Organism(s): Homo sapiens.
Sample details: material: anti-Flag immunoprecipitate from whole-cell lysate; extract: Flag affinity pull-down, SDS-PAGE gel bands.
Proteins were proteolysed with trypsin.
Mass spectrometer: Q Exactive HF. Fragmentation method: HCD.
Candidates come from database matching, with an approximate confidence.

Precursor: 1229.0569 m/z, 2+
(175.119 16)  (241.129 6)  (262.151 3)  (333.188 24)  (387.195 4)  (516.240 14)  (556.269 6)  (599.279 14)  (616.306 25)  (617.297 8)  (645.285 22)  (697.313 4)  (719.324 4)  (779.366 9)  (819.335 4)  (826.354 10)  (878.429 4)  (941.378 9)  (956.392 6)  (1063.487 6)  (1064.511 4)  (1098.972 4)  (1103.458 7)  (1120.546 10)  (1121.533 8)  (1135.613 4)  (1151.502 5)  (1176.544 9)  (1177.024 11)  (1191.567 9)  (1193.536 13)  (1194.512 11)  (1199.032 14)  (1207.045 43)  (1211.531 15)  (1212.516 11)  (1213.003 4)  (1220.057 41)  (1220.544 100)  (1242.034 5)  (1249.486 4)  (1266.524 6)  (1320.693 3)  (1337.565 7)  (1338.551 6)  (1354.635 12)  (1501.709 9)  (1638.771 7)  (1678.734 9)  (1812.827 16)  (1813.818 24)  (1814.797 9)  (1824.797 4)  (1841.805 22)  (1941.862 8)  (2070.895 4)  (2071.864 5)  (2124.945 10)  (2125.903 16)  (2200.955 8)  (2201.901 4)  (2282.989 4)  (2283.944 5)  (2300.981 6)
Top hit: TREEEC(+71.04)HFYAGGQVYPGEASR (90%)
PTMs: propionamide on C6 | Elemental formula: C105H153N31O36S | Calculated monoisotopic mass: 2456.0815 Da | Mass error: +7.2 ppm | Cleavages seen: 14 of 20 | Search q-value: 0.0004 | Protein match: Peroxiredoxin-4 (PRDX4, Q13162) | Protein's organism: Homo sapiens | Observed mass: 2456.099 Da | Order taken from the database: T1-E3, G11-Q13, P16-E18
Assigned peaks:
(175.119 16)[y(1)]  (241.129 6)[b(2)-NH3]  (262.151 3)[y(2)]  (333.188 24)[y(3)]  (387.195 4)[b(3)]  (516.240 14)[b(4)]  (556.269 6)[none]  (599.279 14)[y(6)-NH3]  (616.306 25)[y(6)]  (617.297 8)[none]  (645.285 22)[b(5)]  (697.313 4)[none]  (719.324 4)[none]  (779.366 9)[y(7)]  (819.335 4)[b(6)]  (826.354 10)[none]  (878.429 4)[y(8)]  (941.378 9)[none]  (956.392 6)[b(7)]  (1063.487 6)[none]  (1064.511 4)[none]  (1098.972 4)[none]  (1103.458 7)[b(8)]  (1120.546 10)[y(11)]  (1121.533 8)[none]  (1135.613 4)[none]  (1151.502 5)[none]  (1176.544 9)[none]  (1177.024 11)[none]  (1191.567 9)[y(12)]  (1193.536 13)[none]  (1194.512 11)[none]  (1199.032 14)[none]  (1207.045 43)[none]  (1211.531 15)[none]  (1212.516 11)[none]  (1213.003 4)[none]  (1220.057 41)[precursor-H2O++]  (1220.544 100)[precursor-NH3++]  (1242.034 5)[none]  (1249.486 4)[b(9)-NH3]  (1266.524 6)[b(9)]  (1320.693 3)[none]  (1337.565 7)[b(10)]  (1338.551 6)[none]  (1354.635 12)[y(13)]  (1501.709 9)[y(14)]  (1638.771 7)[y(15)]  (1678.734 9)[b(14)]  (1812.827 16)[y(16)]  (1813.818 24)[y(16) iso1]  (1814.797 9)[none]  (1824.797 4)[b(15)-NH3]  (1841.805 22)[b(15)]  (1941.862 8)[y(17)]  (2070.895 4)[y(18)]  (2071.864 5)[none]  (2124.945 10)[b(18)]  (2125.903 16)[none]  (2200.955 8)[none]  (2201.901 4)[none]  (2282.989 4)[b(20)]  (2283.944 5)[none]  (2300.981 6)[none]